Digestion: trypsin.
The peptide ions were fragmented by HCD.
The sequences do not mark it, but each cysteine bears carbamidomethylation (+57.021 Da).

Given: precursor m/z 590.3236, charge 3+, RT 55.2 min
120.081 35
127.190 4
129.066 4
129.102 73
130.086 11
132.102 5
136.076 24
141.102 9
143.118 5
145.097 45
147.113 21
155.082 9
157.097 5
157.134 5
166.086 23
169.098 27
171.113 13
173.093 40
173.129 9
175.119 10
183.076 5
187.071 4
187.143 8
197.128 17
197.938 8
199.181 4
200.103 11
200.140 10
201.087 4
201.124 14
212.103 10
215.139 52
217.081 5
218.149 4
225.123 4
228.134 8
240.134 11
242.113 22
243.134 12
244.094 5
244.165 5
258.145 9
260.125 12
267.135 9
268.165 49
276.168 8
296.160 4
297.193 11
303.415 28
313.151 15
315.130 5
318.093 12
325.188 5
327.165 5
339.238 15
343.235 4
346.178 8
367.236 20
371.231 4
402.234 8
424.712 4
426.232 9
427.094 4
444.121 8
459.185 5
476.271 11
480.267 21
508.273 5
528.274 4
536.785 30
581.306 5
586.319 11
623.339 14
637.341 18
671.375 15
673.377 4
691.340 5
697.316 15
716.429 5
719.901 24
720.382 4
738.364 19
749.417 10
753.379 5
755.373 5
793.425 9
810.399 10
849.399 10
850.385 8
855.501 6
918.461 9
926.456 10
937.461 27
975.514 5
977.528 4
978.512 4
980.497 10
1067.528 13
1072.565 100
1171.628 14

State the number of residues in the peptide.
19 amino acid residues.

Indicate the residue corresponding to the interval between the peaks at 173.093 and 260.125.
The two peaks differ by 87.032; this matches serine (S), residue mass 87.032.

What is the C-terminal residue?
Lysine, i.e. K.

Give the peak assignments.
* 147.11 = y1+ +K
* 218.15 = y2+ +A
* 145.10 = y3++ +A
* 716.43 = y7+
* 975.51 = y10+ +SGD
* 1072.57 = y11+ +P
* 536.79 = y11++
* 1171.63 = y12+ +V
* 586.32 = y12++
* 671.38 = y14++ +AV
* 719.90 = y15++ +P
* 173.09 = b2+ +TA
* 260.13 = b3+ +S
* 129.10 = y1-H2O+
* 130.09 = y1-NH3+
* 200.14 = y2-H2O+
* 201.12 = y2-NH3+
* 528.27 = y11-NH3++
* 155.08 = b2-H2O+
* 242.11 = b3-H2O+
* 313.15 = b4-H2O+
* 240.13 = internal APA
* 268.17 = internal PAV
* 327.17 = internal ASAP
* 367.24 = internal PAVV

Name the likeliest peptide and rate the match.
TASAPAVVPSGDKIGEAAK (confidence 99%)

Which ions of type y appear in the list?
y1, y2, y3, y7, y10, y11, y12, y14 and y15.

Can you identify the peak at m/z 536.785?
The ion y11++ gives the peak at m/z 536.785; it corresponds to the last 11 residues (PSGDKIGEAAK), charge 2+.

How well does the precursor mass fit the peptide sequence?
The m/z calculates to 590.3195, so the error is +6.9 ppm.

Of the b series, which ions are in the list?
b2 and b3.